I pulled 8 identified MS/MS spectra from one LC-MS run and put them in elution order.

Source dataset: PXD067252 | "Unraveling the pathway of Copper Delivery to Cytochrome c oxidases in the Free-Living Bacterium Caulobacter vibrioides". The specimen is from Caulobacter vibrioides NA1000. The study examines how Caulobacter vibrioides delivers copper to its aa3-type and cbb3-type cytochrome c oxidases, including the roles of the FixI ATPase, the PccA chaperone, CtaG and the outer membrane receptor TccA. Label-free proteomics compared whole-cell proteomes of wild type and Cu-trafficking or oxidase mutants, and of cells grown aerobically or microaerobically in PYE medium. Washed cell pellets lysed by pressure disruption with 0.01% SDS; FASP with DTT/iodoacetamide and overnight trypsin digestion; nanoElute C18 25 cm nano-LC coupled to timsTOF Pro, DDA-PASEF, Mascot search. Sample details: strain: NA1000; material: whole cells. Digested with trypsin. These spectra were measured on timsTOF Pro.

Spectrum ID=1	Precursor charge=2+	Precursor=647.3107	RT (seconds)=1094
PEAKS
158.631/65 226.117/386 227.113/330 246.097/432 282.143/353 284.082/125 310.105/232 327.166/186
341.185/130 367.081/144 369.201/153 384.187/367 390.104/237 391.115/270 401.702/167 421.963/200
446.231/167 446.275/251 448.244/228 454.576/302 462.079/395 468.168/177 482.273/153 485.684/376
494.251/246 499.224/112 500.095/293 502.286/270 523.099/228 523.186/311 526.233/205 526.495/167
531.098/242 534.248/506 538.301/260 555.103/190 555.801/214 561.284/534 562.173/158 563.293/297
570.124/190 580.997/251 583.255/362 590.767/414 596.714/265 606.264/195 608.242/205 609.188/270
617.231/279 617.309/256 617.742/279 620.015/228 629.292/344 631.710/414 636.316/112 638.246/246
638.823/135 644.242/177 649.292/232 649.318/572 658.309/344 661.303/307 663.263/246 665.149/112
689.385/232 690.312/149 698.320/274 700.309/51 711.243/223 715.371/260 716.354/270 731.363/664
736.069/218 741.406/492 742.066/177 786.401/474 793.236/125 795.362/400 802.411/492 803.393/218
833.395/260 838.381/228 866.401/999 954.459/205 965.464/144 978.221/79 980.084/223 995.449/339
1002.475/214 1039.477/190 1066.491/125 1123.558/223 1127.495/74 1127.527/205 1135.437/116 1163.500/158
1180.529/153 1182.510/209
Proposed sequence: INAEAM[+15.9949]SDATVR
Assignment confidence: 0.90
Alternatives: none
Elemental formula: C51H88N16O21S
Calculated mass: 1292.6031 Da
Taxon: Caulobacter vibrioides
Peak identities:
m/z 446.275: y4
m/z 795.362: y7
m/z 866.401: y8
m/z 995.449: y9
m/z 1066.491: y10
m/z 1180.529: y11
m/z 590.767: y11^2
m/z 802.411: y8-CH4SO
m/z 1163.500: y11-NH3
m/z 282.143: b3-NH3

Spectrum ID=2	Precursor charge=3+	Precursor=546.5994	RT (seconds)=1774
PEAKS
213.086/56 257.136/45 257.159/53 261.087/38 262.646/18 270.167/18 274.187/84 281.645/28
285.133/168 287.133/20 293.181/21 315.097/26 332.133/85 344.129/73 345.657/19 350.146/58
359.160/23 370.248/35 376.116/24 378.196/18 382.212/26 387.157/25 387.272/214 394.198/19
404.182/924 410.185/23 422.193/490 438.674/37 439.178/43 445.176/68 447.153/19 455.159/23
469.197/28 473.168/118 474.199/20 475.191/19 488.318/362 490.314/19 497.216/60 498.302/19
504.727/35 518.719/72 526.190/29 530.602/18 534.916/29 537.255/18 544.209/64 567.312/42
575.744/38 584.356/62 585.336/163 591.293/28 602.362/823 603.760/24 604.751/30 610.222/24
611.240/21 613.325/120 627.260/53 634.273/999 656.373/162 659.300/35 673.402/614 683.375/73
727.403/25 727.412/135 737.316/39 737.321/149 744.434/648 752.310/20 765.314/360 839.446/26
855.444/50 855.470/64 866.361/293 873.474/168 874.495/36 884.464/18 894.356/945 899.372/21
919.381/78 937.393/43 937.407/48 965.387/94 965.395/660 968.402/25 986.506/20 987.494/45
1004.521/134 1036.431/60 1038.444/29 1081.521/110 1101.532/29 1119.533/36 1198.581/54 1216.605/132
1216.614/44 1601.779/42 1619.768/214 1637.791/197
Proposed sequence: HFHPDMEAANTLVR
Assignment confidence: 0.99
Alternatives: none
Elemental formula: C71H108N22O21S
Calculated mass: 1636.7780 Da
Taxon: Caulobacter vibrioides
Peak identities:
m/z 274.187: y2
m/z 387.272: y3
m/z 488.318: y4
m/z 602.362: y5
m/z 673.402: y6
m/z 744.434: y7
m/z 873.474: y8
m/z 1004.521: y9
m/z 1216.605: y11
m/z 285.133: b2
m/z 422.193: b3
m/z 634.273: b5
m/z 765.314: b6
m/z 894.356: b7
m/z 965.395: b8
m/z 1036.431: b9
m/z 518.719: b9^2
m/z 575.744: b10^2
m/z 257.159: y2-NH3
m/z 370.248: y3-NH3
m/z 584.356: y5-H2O
m/z 585.336: y5-NH3
m/z 656.373: y6-NH3
m/z 727.412: y7-NH3
m/z 855.470: y8-H2O
m/z 986.506: y9-H2O
m/z 987.494: y9-NH3
m/z 1101.532: y10-H2O
m/z 1198.581: y11-H2O
m/z 404.182: b3-H2O
m/z 438.674: b7-H2O^2
m/z 474.199: b8-H2O^2
m/z 257.136: a2
m/z 394.198: a3
m/z 737.321: a6
m/z 866.361: a7
m/z 937.393: a8
m/z 1637.791: precursor
m/z 213.086: PD internal
m/z 287.133: ANT internal
m/z 344.129: PDM internal
m/z 350.146: HPD internal
m/z 376.116: DME internal
m/z 447.153: DMEA internal
m/z 473.168: PDME internal
m/z 497.216: FHPD internal
m/z 544.209: PDMEA internal

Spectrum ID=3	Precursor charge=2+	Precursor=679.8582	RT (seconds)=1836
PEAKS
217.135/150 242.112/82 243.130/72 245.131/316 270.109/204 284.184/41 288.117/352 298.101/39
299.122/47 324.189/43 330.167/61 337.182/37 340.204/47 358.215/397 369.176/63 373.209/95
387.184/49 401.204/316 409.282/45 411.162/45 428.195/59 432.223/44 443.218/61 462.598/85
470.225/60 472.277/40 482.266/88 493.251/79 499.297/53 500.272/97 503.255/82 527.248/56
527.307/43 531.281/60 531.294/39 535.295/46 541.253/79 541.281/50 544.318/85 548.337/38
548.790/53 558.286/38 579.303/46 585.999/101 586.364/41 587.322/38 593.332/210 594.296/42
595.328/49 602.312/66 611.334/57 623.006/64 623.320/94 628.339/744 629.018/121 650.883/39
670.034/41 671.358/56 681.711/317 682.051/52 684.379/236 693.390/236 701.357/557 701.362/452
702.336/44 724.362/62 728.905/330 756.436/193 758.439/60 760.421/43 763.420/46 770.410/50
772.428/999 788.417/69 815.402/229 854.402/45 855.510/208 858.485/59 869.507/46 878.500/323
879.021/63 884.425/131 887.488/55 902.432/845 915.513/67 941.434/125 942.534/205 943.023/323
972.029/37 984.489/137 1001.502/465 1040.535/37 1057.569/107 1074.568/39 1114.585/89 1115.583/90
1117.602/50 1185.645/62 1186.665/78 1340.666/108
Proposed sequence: MLIVSNPTAEQR
Assignment confidence: 0.99
Alternatives: none
Elemental formula: C57H99N17O19S
Calculated mass: 1357.7024 Da
Taxon: Caulobacter vibrioides
Peak identities:
m/z 432.223: y3
m/z 503.255: y4
m/z 701.357: y6
m/z 815.402: y7
m/z 902.432: y8
m/z 1001.502: y9
m/z 1114.585: y10
m/z 245.131: b2
m/z 358.215: b3
m/z 544.318: b5
m/z 884.425: y8-H2O
m/z 548.790: y10-H2O^2
m/z 340.204: b3-H2O
m/z 217.135: a2
m/z 527.248: PTAEQ internal
m/z 1115.583: y10+i

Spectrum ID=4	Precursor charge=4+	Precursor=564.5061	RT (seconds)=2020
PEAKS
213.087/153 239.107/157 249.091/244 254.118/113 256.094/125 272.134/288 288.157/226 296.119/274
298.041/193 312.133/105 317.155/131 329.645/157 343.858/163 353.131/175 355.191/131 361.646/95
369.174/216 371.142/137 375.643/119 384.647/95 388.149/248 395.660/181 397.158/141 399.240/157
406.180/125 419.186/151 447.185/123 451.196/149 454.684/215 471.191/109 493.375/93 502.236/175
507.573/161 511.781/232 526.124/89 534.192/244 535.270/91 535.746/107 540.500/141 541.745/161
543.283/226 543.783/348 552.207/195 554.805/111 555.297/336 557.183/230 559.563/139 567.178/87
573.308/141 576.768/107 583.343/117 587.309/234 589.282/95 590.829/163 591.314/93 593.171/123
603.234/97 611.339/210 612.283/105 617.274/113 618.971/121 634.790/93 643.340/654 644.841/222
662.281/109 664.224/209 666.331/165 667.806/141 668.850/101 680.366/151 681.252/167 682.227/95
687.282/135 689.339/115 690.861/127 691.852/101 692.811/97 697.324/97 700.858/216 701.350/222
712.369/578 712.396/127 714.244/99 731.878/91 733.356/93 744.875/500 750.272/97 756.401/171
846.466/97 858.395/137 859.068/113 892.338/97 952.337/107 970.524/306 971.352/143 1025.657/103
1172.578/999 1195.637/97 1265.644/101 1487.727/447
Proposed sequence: QEFM[+15.9949]ESSDLSDIIHEM[+15.9949]RR
Assignment confidence: 0.90
Alternatives: none
Elemental formula: C92H147N27O35S2
Calculated mass: 2253.9994 Da
Taxon: Caulobacter vibrioides
Peak identities:
m/z 970.524: y7
m/z 543.283: y8^2
m/z 1172.578: y9
m/z 643.340: y10^2
m/z 700.858: y11^2
m/z 1487.727: y12
m/z 552.207: b4
m/z 681.252: b5
m/z 589.282: y4-H2O
m/z 611.339: y10-CH4SO^2
m/z 668.850: y11-CH4SO^2
m/z 691.852: y11-H2O^2
m/z 388.149: b3-NH3
m/z 534.192: b4-H2O
m/z 664.224: b5-NH3
m/z 750.272: b6-H2O
m/z 952.337: b8-H2O

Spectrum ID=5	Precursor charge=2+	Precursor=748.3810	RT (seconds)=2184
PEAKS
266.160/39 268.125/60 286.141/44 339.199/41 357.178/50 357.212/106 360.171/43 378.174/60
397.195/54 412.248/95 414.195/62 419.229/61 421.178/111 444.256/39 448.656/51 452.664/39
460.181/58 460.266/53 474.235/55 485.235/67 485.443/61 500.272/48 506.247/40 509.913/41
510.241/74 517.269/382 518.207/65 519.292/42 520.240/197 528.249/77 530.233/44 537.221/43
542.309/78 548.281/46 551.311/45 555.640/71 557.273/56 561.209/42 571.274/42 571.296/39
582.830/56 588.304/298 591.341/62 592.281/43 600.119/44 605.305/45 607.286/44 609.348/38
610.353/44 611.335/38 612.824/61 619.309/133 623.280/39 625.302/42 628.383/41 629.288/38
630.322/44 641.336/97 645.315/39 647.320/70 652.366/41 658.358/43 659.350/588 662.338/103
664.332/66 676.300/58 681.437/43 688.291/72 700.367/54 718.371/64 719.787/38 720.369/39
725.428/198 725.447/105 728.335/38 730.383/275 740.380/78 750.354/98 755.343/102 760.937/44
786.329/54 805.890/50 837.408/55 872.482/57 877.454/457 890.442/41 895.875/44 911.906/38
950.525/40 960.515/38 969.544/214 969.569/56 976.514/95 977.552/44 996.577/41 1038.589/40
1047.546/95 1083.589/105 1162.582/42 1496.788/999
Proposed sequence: AYVDAVFAAAPSTGR
Assignment confidence: 0.99
Alternatives: none
Elemental formula: C67H102N18O21
Calculated mass: 1494.7467 Da
Taxon: Caulobacter vibrioides
Peak identities:
m/z 517.269: y5
m/z 588.304: y6
m/z 659.350: y7
m/z 730.383: y8
m/z 877.454: y9
m/z 976.514: y10
m/z 1047.546: y11
m/z 1162.582: y12
m/z 520.240: b5
m/z 619.309: b6
m/z 837.408: b8
m/z 571.274: y6-NH3
m/z 641.336: y7-H2O
m/z 357.178: y8-NH3^2
m/z 890.442: b9-H2O
m/z 286.141: VDA internal

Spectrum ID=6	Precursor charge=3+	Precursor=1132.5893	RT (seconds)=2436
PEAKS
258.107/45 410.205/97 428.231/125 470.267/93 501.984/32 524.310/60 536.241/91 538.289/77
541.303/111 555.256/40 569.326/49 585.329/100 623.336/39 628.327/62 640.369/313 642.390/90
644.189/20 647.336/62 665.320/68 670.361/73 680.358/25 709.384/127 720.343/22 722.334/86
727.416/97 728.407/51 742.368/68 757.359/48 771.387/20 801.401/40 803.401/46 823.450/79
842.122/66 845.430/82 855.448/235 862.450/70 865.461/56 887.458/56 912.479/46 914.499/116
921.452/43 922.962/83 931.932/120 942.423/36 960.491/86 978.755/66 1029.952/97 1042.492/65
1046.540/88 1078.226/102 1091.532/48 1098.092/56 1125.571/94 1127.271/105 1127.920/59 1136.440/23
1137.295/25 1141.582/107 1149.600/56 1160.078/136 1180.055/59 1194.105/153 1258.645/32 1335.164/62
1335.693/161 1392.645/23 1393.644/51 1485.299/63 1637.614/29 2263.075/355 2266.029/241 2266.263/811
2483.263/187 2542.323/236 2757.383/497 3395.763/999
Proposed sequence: AVADALVSQGVSQNVLGVDWKGESAPAVATGDGVK
Assignment confidence: 0.90
Alternatives: none
Elemental formula: C147H239N41O51
Calculated mass: 3394.7369 Da
Taxon: Caulobacter vibrioides
Peak identities:
m/z 647.336: y7
m/z 914.499: y10
m/z 1258.645: y14
m/z 1149.600: y23^2
m/z 1335.164: y27^2
m/z 541.303: b6
m/z 640.369: b7
m/z 855.448: b9
m/z 912.479: b10
m/z 1098.092: b22^2
m/z 728.407: y8-H2O
m/z 410.205: b5-H2O
m/z 709.384: b8-H2O
m/z 3395.763: precursor

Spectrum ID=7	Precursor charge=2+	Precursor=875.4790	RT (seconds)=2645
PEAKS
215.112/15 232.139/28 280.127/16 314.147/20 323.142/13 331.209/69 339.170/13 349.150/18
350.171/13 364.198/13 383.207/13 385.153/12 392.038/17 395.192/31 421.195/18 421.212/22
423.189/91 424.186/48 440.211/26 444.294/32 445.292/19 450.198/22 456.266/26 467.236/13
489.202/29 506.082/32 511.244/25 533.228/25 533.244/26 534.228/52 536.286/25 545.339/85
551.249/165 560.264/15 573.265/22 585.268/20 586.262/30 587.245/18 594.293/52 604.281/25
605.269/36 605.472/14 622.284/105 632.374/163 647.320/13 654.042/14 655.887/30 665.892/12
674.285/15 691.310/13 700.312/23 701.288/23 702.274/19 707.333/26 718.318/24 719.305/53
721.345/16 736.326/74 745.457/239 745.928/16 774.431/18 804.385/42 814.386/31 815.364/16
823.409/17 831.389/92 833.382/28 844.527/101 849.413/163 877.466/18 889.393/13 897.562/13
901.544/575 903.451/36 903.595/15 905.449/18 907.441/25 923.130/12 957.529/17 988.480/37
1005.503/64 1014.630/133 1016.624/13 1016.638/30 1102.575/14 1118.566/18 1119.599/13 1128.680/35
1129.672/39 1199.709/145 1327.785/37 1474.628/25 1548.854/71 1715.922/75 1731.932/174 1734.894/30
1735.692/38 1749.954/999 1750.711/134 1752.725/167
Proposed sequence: FQLM[+15.9949]ANKGVKLEDIK
Assignment confidence: 0.90
Alternatives: none
Elemental formula: C78H132N20O23S
Calculated mass: 1748.9495 Da
Taxon: Caulobacter vibrioides
Peak identities:
m/z 745.457: y6
m/z 844.527: y7
m/z 901.544: y8
m/z 721.345: b6

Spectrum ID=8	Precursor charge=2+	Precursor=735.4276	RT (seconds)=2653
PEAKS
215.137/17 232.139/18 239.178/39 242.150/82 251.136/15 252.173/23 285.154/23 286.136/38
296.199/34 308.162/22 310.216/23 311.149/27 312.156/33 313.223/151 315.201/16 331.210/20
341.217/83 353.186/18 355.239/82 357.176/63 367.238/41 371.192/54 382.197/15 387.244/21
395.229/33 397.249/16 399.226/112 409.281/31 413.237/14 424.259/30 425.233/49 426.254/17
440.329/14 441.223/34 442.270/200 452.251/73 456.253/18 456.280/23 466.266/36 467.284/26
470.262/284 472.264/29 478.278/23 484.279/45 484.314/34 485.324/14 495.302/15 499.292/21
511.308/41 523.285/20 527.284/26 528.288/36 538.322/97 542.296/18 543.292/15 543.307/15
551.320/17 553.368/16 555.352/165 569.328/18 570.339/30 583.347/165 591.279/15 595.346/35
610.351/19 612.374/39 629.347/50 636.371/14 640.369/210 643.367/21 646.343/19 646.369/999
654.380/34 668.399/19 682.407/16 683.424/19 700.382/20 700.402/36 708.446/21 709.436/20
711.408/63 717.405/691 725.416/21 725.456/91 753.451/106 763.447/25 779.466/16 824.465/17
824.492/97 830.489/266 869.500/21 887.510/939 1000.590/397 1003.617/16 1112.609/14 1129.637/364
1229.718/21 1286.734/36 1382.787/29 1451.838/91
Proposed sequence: ALGVELGLAPAFVGR
Assignment confidence: 0.99
Alternatives: none
Elemental formula: C68H112N18O18
Calculated mass: 1468.8402 Da
Taxon: Caulobacter vibrioides
Peak identities:
m/z 232.139: y2
m/z 331.210: y3
m/z 478.278: y4
m/z 646.369: y6
m/z 717.405: y7
m/z 830.489: y8
m/z 887.510: y9
m/z 1000.590: y10
m/z 1129.637: y11
m/z 643.367: y13^2
m/z 242.150: b3
m/z 341.217: b4
m/z 470.262: b5
m/z 583.347: b6
m/z 640.369: b7
m/z 753.451: b8
m/z 824.492: b9
m/z 629.347: y6-NH3
m/z 700.382: y7-NH3
m/z 1112.609: y11-NH3
m/z 452.251: b5-H2O
m/z 313.223: a4
m/z 555.352: a6
m/z 612.374: a7
m/z 725.456: a8
m/z 399.226: LGVE internal
m/z 413.237: ELGL internal